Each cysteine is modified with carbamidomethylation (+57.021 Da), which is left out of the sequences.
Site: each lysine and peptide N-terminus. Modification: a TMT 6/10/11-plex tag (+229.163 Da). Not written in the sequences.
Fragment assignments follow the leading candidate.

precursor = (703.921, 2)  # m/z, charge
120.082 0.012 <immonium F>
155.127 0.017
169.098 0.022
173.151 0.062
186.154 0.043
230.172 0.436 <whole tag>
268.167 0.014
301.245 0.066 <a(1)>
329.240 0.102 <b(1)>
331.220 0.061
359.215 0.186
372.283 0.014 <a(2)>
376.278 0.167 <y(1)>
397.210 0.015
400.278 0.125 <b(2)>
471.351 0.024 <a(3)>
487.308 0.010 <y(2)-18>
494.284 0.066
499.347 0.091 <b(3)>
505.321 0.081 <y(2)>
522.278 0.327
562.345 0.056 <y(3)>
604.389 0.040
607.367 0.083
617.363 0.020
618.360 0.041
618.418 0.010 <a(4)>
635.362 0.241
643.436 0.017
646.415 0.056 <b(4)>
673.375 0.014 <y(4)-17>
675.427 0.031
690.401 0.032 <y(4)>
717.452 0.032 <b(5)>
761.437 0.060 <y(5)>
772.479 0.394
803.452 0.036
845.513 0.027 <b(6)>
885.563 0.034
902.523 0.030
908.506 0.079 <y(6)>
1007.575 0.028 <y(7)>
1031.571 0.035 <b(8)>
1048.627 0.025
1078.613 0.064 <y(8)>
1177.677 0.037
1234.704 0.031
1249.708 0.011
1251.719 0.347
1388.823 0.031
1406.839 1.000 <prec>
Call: VAVFAQGEK (0.99)
Modifications: only the fixed ones
Chemical formula: C59[13C]8H109N13[15N]2O17
Monoisotopic mass: 1405.8335 Da
Share of listed intensity explained: 54%
Source protein: Large ribosomal subunit protein uL1 (rplA, Q0K603)
Species: Cupriavidus necator
Measured neutral mass: 1405.827 Da
Order taken from the database: none

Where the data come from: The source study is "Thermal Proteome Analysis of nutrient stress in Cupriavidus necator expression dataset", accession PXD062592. The sample was taken from Cupriavidus necator H16. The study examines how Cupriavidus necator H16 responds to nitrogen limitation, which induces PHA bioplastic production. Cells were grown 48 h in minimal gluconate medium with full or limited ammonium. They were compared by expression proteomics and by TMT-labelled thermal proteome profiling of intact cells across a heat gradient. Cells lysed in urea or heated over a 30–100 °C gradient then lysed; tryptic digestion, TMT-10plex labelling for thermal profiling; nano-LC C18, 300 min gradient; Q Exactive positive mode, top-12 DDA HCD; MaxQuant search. Sample conditions: strain: H16; material: cells. Proteins were digested with trypsin. Tandem mass spectra were obtained on Q Exactive. Where isotope peaks gave a fragment's charge, it was converted to its singly charged m/z.